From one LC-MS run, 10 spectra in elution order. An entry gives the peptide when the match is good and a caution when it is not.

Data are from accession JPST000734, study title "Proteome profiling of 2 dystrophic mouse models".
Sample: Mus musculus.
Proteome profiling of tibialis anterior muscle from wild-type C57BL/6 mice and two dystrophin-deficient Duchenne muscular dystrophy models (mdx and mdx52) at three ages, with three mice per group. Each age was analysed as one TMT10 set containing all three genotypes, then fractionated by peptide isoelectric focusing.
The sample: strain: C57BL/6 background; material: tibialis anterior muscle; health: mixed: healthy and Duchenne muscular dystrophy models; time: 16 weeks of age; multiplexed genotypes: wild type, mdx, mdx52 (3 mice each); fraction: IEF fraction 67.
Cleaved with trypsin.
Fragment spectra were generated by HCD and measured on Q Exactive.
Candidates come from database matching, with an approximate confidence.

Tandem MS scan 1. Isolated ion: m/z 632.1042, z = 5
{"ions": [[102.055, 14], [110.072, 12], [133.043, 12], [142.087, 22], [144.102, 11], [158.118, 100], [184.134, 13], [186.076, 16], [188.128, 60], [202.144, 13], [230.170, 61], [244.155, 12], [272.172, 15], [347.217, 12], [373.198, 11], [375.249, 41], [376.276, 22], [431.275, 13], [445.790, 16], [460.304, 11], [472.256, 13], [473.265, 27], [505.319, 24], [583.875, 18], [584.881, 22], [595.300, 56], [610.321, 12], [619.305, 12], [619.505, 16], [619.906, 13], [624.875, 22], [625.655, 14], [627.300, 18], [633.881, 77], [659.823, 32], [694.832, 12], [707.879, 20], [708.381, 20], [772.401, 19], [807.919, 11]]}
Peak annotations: 376.276 y(1), 505.319 y(2), 707.879 y(8)++, 472.256 y(8)+++, 772.401 y(9)++, 807.919 y(10)++, 627.300 b(6)++, 244.155 y(2)-H2O++, 619.305 precursor-CH4SO^5, 102.055 immonium E, 110.072 immonium H, 133.043 immonium C(cam), 230.170 tag ion, 619.505 precursor-CH4SO^5 isotope, 708.381 y(8)++ isotope
Peptide call: [TMT6plex]-M[Oxidation]C[Carbamidomethyl]K[TMT6plex]DEDEC[Carbamidomethyl]AEGK[TMT6plex]HD[Dehydrated]C[Carbamidomethyl]TEK[TMT6plex]
Conf.: 30%
Alternatives: [TMT6plex]-M[Oxidation]C[Carbamidomethyl]K[TMT6plex]DEDEC[Carbamidomethyl]AEGK[TMT6plex]HDC[Carbamidomethyl]T[Dehydrated]EK[TMT6plex] (10%)
Same sequence; the site is what is uncertain.
Observed mass: 3155.485 Da

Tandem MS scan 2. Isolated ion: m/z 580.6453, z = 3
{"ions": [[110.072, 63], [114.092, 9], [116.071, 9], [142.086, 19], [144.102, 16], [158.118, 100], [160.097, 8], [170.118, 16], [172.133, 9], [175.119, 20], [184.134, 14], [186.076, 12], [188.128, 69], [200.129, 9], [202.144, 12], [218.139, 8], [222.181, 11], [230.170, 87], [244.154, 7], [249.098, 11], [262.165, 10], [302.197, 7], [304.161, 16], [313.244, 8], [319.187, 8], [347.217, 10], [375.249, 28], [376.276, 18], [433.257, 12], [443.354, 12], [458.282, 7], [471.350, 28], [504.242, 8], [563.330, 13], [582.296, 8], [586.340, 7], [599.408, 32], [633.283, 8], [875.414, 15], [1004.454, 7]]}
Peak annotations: 175.119 y(1), 304.161 y(2), 504.242 y(4), 633.283 y(5), 875.414 y(7), 1004.454 y(8), 471.350 b(2), 599.408 b(3), 433.257 b(5)++, 443.354 a(2), 110.072 immonium H, 230.170 tag ion
Peptide call: K[TMT6plex]IQHELEEAEER
Conf.: 45%
Alternatives: K[TMT6plex]LQHELEEAEER (45%)
Leucine and isoleucine cannot be told apart here.
Observed mass: 1738.914 Da

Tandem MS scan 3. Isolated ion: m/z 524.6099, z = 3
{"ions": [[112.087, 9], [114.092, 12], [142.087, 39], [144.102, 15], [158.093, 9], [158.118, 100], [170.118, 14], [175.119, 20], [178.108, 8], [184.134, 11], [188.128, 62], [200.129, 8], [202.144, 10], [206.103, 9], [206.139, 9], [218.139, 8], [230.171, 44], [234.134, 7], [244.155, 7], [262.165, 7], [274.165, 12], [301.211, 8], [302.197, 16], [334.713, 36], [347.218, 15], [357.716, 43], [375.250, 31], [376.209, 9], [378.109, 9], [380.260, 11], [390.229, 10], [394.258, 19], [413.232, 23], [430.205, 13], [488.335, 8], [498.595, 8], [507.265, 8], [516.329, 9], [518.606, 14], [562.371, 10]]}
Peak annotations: no assignments
Peptide call: no reliable match
Observed mass: 1570.808 Da

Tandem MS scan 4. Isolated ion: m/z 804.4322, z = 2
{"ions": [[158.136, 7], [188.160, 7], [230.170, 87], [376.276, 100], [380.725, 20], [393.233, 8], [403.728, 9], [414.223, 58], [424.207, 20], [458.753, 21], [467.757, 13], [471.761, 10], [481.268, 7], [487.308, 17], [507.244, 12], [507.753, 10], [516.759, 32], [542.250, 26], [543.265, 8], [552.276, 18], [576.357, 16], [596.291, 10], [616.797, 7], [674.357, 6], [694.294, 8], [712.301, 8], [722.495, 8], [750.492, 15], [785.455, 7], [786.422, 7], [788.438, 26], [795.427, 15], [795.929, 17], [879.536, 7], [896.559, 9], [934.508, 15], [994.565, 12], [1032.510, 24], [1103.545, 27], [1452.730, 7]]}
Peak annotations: 376.276 y(1), 576.357 y(3), 393.233 b(1), 750.492 b(2), 879.536 b(3), 1032.510 b(4), 516.759 b(4)++, 1103.545 b(5), 552.276 b(5)++, 616.797 b(6)++, 487.308 y(2)-H2O, 712.301 y(4)-NH3, 507.753 b(4)-H2O++, 722.495 a(2), 795.427 precursor-H2O++, 230.170 tag ion, 795.929 precursor-H2O++ isotope
Peptide call: [TMT6plex]-YK[TMT6plex]EDAEK[TMT6plex] with a calcium ion in place of two protons (+37.947 Da); the site is not settled
Conf.: 90%
Observed mass: 1606.850 Da

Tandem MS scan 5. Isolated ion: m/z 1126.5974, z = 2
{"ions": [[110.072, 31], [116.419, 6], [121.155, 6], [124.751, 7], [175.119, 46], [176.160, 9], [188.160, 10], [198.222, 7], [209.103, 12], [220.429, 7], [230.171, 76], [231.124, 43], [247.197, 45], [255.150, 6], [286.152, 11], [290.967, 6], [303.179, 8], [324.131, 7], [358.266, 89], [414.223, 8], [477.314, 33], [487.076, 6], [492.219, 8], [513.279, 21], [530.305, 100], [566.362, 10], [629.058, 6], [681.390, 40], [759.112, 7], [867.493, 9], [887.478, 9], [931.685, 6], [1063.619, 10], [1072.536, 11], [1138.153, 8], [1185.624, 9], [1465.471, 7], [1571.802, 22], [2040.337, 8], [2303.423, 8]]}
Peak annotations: 175.119 y(1), 303.179 y(2), 530.305 y(4), 1072.536 y(9), 1185.624 y(10), 1571.802 y(14), 358.266 b(1), 566.362 b(3), 681.390 b(4), 867.493 b(6), 286.152 y(2)-NH3, 513.279 y(4)-NH3, 477.314 b(2)-H2O, 209.103 int. HA, 324.131 int. HAD, 110.072 immonium H, 230.171 tag ion
Peptide call: [TMT6plex]-KHADSVAELGEQIDNLQR
Conf.: 98%
Modifications: a TMT 6/10/11-plex tag on the N-terminus
Observed mass: 2251.180 Da

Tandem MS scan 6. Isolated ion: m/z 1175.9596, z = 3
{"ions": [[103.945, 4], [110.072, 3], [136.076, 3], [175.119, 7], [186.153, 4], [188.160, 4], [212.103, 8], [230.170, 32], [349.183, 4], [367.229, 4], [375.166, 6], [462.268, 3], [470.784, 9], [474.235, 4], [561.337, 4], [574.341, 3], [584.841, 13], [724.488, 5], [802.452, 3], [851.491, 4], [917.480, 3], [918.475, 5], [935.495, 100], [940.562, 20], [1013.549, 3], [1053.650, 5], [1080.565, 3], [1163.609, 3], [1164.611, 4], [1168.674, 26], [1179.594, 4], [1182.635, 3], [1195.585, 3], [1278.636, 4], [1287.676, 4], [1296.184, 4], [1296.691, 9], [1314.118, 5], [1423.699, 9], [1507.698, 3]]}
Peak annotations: 175.119 y(1), 349.183 y(3), 462.268 y(4), 561.337 y(5), 935.495 y(8), 1163.609 y(10), 1278.636 y(11), 1507.698 y(14), 1179.594 y(19)++, 367.229 b(1), 724.488 b(2), 940.562 b(4), 470.784 b(4)++, 1053.650 b(5), 1168.674 b(6), 584.841 b(6)++, 1296.184 b(17)++, 917.480 y(8)-H2O, 918.475 y(8)-NH3, 1287.676 b(17)-NH3++, 212.103 int. PN, 375.166 int. PNY, 474.235 int. PNYV, 574.341 int. K[TMT6plex]TD, 110.072 immonium H, 136.076 immonium Y, 230.170 tag ion, 1164.611 y(10) isotope, 1296.691 b(17)++ isotope
Peptide call: [TMT6plex]-HK[TMT6plex]TDLN[Deamidated]HENLK[TMT6plex]GGDDLDPNYVLSSR
Conf.: 99%
Modifications: a TMT 6/10/11-plex tag on the N-terminus, a TMT 6/10/11-plex tag on K2, deamidation on N6 and a TMT 6/10/11-plex tag on K11
Observed mass: 3524.857 Da

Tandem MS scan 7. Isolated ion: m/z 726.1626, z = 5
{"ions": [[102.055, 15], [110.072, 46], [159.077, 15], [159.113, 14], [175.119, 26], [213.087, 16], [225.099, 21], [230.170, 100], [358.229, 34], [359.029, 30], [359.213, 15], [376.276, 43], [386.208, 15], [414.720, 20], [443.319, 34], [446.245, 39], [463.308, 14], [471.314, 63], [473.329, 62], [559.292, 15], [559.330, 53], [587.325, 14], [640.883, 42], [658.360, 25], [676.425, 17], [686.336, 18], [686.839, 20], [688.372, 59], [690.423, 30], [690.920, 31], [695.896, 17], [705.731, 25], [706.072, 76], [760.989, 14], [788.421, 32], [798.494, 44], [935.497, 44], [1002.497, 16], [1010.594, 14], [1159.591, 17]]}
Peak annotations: 175.119 y(1), 788.421 y(7), 935.497 y(8), 1159.591 y(10), 686.336 y(12)++, 359.213 b(1), 446.245 b(2), 559.330 b(3), 688.372 b(4), 386.208 y(7)-NH3++, 1002.497 b(8)-H2O, 102.055 immonium E, 110.072 immonium H, 230.170 tag ion, 686.839 y(12)++ isotope
Peptide call: [TMT6plex]-ESLETGSSVDAPPRPYHTTPN[Deamidated]SHFGTENVLR picked at isotope +1
Conf.: 90%
Modifications: a TMT 6/10/11-plex tag on the N-terminus and deamidation on N21
Observed mass: 3625.777 Da (M+1 peak)

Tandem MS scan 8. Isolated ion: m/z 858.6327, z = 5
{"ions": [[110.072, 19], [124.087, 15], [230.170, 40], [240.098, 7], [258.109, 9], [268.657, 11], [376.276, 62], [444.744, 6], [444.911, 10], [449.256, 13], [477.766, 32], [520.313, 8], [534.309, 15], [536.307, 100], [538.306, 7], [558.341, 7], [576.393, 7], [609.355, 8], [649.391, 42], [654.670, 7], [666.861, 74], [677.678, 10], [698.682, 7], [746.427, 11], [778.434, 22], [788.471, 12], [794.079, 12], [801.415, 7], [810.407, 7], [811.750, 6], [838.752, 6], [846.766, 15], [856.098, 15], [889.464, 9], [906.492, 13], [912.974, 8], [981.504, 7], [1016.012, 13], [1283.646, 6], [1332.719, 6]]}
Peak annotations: 376.276 y(1), 536.307 y(2), 268.657 y(2)++, 649.391 y(3), 778.434 y(4), 906.492 y(5), 609.355 b(6)++, 1332.719 b(7), 666.861 b(7)++, 444.911 b(7)+++, 912.974 b(11)++, 981.504 b(12)++, 654.670 b(12)+++, 810.407 b(16)+++, 1283.646 b(17)++, 856.098 b(17)+++, 889.464 y(5)-NH3, 444.744 y(5)-H2O++, 240.098 int. QE-H2O, 258.109 int. QE, 558.341 int. PPLHI, 110.072 immonium H, 230.170 tag ion
Peptide call: [TMT6plex]-RESEK[TMT6plex]EN[Deamidated]YLSEHC[Carbamidomethyl]PPLHIPGSM[Oxidation]SEVQELC[Carbamidomethyl]K[TMT6plex] picked at isotope +1
Conf.: 90%
Modifications: a TMT 6/10/11-plex tag on the N-terminus, a TMT 6/10/11-plex tag on K5, deamidation on N7, carbamidomethylation on C13, oxidation on M22, carbamidomethylation on C29 and a TMT 6/10/11-plex tag on K30
Observed mass: 4288.127 Da (M+1 peak)

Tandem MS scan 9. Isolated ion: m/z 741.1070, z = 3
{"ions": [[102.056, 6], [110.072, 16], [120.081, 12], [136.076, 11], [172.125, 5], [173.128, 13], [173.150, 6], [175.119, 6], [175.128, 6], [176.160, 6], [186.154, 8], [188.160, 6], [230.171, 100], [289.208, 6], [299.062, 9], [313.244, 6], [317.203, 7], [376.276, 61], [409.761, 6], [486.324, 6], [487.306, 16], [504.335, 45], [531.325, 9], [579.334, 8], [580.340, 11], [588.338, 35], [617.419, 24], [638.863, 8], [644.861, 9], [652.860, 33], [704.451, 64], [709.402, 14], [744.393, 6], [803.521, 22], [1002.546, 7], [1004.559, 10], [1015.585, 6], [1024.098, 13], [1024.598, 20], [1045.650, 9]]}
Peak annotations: 376.276 y(1), 704.451 y(4), 1045.650 y(7), 588.338 b(6)++, 652.860 b(7)++, 1002.546 b(5)-NH3, 579.334 b(6)-H2O++, 102.056 immonium E, 230.171 tag ion
Peptide call: [TMT6plex]-NK[TMT6plex]NM[Oxidation]GREVLNLTK[TMT6plex] picked at isotope +1
Conf.: 30%
Observed mass: 2220.299 Da (M+1 peak)

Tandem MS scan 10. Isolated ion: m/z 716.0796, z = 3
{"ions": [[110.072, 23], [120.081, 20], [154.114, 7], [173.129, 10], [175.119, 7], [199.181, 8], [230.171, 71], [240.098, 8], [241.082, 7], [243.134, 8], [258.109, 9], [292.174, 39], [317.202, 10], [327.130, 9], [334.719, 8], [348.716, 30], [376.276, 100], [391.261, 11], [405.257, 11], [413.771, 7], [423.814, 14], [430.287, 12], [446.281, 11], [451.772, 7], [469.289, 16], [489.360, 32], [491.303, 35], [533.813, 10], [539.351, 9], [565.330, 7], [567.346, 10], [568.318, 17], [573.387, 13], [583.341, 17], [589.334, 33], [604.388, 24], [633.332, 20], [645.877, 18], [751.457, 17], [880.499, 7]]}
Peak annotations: 376.276 y(1), 491.303 y(2), 604.388 y(3), 751.457 y(4), 880.499 y(5), 317.202 b(1), 430.287 b(2), 583.341 b(3), 292.174 b(3)++, 348.716 b(4)++, 405.257 b(5)++, 469.289 b(6)++, 533.813 b(7)++, 565.330 b(3)-H2O, 568.318 b(8)-H2O++, 240.098 int. QE-H2O, 243.134 int. LE, 258.109 int. QE, 110.072 immonium H, 120.081 immonium F, 230.171 tag ion
Peptide call: [TMT6plex]-SLH[Oxidation]LIQESLEFIDK[TMT6plex]
Conf.: 75%
Observed mass: 2145.217 Da